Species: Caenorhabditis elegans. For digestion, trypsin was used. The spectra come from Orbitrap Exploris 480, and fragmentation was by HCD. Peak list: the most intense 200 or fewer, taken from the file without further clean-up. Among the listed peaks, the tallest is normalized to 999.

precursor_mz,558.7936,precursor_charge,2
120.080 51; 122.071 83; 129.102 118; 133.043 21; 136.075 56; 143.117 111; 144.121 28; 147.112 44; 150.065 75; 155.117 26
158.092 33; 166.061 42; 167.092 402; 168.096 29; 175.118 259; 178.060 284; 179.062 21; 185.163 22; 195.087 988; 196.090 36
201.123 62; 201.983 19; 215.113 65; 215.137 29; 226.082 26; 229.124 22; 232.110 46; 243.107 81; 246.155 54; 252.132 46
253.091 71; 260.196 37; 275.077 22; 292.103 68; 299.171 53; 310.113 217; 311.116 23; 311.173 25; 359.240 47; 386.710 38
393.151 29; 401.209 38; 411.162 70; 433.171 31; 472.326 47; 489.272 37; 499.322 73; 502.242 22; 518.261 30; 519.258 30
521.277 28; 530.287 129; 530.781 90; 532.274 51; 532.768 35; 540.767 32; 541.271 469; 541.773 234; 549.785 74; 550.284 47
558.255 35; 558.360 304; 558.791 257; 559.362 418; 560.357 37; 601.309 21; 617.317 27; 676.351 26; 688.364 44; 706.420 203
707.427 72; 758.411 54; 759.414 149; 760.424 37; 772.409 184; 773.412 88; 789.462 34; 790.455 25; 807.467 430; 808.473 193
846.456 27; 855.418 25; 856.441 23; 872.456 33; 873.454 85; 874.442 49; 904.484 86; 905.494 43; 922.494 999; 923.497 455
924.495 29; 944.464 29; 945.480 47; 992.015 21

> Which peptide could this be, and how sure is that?
GHDTFSILAR (near certain)

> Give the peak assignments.
y8 at 922.494, b2 at 195.087, y8 isotope at 923.497, y7 at 807.467, a2 at 167.092, y1 at 175.118, prec++ at 558.791, b3 at 310.113, y6 at 706.420, y7 isotope at 808.473, y9++ at 530.287, y8-H2O at 904.484, prec-H2O++ at 549.785, y6 isotope at 707.427, int(HD) at 253.091, b4 at 411.162, b3-H2O at 292.103, int(SI) at 201.123, y2 at 246.155, imm F at 120.080, y3 at 359.240, y4 at 472.326, prec-H2O++ isotope at 550.284, y8-H2O isotope at 905.494, b2 isotope at 196.090, y7-H2O at 789.462, y1-NH3 at 158.092, a2 isotope at 168.096, b4-H2O at 393.151, y8 2nd isotope at 924.495, y9-H2O++ at 521.277, b3 isotope at 311.116, y2-NH3 at 229.124

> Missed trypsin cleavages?
It has none.